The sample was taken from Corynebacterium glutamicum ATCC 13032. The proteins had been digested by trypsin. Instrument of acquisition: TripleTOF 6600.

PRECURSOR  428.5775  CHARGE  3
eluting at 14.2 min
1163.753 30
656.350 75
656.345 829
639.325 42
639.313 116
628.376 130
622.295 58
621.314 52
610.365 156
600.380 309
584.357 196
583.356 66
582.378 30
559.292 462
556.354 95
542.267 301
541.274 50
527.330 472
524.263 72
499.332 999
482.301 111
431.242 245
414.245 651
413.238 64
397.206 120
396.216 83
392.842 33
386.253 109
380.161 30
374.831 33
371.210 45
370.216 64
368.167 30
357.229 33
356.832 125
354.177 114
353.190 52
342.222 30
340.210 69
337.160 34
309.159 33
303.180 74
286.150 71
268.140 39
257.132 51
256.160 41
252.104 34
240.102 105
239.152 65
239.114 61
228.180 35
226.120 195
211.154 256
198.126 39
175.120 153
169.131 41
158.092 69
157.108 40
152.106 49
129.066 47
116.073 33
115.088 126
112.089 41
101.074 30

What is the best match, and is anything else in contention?
1) RVTGLTPQQQR (confidence 0.99)

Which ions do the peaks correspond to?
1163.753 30 n/a
656.350 75 y5
656.345 829 n/a
639.325 42 y5-NH3
639.313 116 n/a
628.376 130 b6
622.295 58 n/a
621.314 52 n/a
610.365 156 b6-H2O
600.380 309 n/a
584.357 196 n/a
583.356 66 n/a
582.378 30 n/a
559.292 462 y4
556.354 95 n/a
542.267 301 y4-NH3
541.274 50 n/a
527.330 472 b5
524.263 72 n/a
499.332 999 n/a
482.301 111 n/a
431.242 245 y3
414.245 651 b4
413.238 64 n/a
397.206 120 n/a
396.216 83 n/a
392.842 33 n/a
386.253 109 a4
380.161 30 n/a
374.831 33 n/a
371.210 45 n/a
370.216 64 n/a
368.167 30 n/a
357.229 33 b3
356.832 125 n/a
354.177 114 int PQQ
353.190 52 n/a
342.222 30 n/a
340.210 69 n/a
337.160 34 n/a
309.159 33 n/a
303.180 74 y2
286.150 71 y2-NH3
268.140 39 n/a
257.132 51 n/a
256.160 41 n/a
252.104 34 n/a
240.102 105 n/a
239.152 65 b2-NH3
239.114 61 n/a
228.180 35 a2
226.120 195 n/a
211.154 256 n/a
198.126 39 n/a
175.120 153 y1
169.131 41 n/a
158.092 69 y1-NH3
157.108 40 y1-H2O
152.106 49 n/a
129.066 47 n/a
116.073 33 n/a
115.088 126 n/a
112.089 41 n/a
101.074 30 n/a

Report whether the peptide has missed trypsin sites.
Yes; the enzyme missed 1, after R1.

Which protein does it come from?
Small ribosomal subunit protein bS18 (rpsR, P66455), residues 53 to 63.

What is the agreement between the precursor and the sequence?
The deviation from the calculated m/z of 428.5775 is +0.1 ppm.